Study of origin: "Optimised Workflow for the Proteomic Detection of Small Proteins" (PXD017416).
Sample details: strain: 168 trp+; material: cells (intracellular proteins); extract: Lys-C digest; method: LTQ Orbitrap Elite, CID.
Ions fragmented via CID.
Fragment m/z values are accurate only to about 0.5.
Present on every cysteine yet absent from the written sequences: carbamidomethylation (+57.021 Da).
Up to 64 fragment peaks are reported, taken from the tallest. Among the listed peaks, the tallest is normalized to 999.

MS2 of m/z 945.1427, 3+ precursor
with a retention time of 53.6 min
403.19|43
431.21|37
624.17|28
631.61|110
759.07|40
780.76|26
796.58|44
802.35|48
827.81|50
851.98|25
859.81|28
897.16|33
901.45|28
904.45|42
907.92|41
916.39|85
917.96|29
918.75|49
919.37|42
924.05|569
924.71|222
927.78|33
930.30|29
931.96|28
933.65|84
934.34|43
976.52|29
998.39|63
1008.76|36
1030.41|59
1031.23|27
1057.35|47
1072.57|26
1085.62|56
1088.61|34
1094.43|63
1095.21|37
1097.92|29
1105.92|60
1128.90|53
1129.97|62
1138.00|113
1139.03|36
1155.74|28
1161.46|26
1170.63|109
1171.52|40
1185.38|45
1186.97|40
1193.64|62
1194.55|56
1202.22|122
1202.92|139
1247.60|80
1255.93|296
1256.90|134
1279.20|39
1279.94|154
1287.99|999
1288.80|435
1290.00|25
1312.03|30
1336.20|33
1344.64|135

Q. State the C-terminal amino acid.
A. Lysine (K).

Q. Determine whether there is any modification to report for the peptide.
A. Yes. On the peptide: cyclisation to pyroglutamate on the N-terminus and oxidation on M19.

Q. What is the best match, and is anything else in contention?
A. [Gln->pyro-Glu]-QYGVESQEVLNQVDRLNRM[Oxidation]ISDLK (confidence 99%)

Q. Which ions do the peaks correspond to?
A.
* 631.61 = y10++
* 916.39 = y15++
* 1138.00 = y19++
* 1202.22 = y20++
* 1279.94 = y22++
* 431.21 = b4+
* 904.45 = b8+
* 1287.99 = b22++
* 1344.64 = b23++

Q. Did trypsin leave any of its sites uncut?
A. Missed cleavages: 2; C-terminal to R15 and R18.

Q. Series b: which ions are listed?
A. b4, b8, b22 and b23.